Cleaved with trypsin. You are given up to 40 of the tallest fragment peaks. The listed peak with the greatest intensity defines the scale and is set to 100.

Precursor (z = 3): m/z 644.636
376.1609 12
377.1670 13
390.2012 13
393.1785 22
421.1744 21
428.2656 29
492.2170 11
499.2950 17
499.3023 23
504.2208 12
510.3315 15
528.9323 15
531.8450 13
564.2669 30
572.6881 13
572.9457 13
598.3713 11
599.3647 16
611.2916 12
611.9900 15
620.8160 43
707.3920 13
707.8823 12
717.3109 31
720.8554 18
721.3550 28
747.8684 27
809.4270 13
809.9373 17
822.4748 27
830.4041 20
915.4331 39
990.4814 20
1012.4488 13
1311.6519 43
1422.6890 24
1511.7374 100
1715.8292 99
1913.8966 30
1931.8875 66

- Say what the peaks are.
  1511.7374	y14
1715.8292	y16
620.8160	y11^2
1311.6519	y12
717.3109	b13^2
564.2669	y10^2
428.2656	y4
721.3550	y13^2 iso1
747.8684	y14-NH3^2
1422.6890	y13-H2O
499.3023	y5
393.1785	a4
421.1744	b4
830.4041	b17-H3PO4^2
990.4814	y9
720.8554	y13^2
611.9900	parent-H3PO4^3
707.3920	y14-H3PO4^2
809.4270	y16-H3PO4^2
492.2170	b5
598.3713	y6

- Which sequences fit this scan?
  TDGFAEAIHS(+79.97)PQVAGVPR
Reliability: secure, 99%
Next best: none in contention

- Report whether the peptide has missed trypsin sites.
  No.

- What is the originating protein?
  Nucleoprotein TPR (TPR, P12270), residues 2146 to 2163.